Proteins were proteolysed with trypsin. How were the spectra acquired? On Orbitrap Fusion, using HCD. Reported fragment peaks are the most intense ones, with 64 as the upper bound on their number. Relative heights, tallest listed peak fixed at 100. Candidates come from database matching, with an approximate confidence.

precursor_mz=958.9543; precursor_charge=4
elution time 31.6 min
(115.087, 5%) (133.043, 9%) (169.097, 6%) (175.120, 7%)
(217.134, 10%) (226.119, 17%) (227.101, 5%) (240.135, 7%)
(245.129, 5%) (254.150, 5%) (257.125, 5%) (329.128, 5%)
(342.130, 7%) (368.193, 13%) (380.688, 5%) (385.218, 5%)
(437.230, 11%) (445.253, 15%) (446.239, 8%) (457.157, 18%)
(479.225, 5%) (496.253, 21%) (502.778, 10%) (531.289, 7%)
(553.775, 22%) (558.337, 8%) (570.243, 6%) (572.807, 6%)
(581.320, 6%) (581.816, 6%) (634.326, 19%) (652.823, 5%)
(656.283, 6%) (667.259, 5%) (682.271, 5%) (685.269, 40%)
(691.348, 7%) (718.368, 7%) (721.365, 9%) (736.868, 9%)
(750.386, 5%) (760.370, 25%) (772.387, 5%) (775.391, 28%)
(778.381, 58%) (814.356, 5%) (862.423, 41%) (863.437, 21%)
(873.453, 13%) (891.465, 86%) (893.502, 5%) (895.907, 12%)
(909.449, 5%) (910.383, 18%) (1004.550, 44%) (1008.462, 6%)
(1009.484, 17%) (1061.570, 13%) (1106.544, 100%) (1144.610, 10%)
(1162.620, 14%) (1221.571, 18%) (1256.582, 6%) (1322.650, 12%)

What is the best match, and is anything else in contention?
[TMT6plex]-STTDGSILGTC[Carbamidomethyl]PAAQQPQPEDDLDPFSGC[Carbamidomethyl]LGNVR
P(correct): 0.99

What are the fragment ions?
133.043 (imm C(cam)) | 169.097 (internal PA) | 175.120 (y1+) | 217.134 (internal PF-CO) | 226.119 (internal QP) | 227.101 (internal PE) | 240.135 (internal PAA) | 245.129 (internal PF) | 257.125 (internal QQ) | 329.128 (internal C[Carbamidomethyl]PA) | 342.130 (internal PED) | 368.193 (internal PAAQ) | 445.253 (y4+) | 457.157 (internal PEDD) | 496.253 (internal PAAQQ) | 553.775 (y10++) | 558.337 (y5+) | 570.243 (internal PEDDL) | 634.326 (b4+) | 682.271 (internal PQPEDD) | 685.269 (internal PEDDLD) | 691.348 (b5+) | 718.368 (y6+) | 750.386 (a6+) | 760.370 (b6-H2O+) | 775.391 (y7+) | 778.381 (b6+) | 862.423 (y8+) | 873.453 (b7-H2O+) | 891.465 (b7+) | 895.907 (y16++) | 1004.550 (b8+) | 1008.462 (y18++) | 1009.484 (y9+) | 1061.570 (b9+) | 1106.544 (y10+) | 1144.610 (b10-H2O+) | 1162.620 (b10+) | 1221.571 (y11+) | 1322.650 (b11+)

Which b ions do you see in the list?
b4, b5, b6, b7, b8, b9, b10 and b11.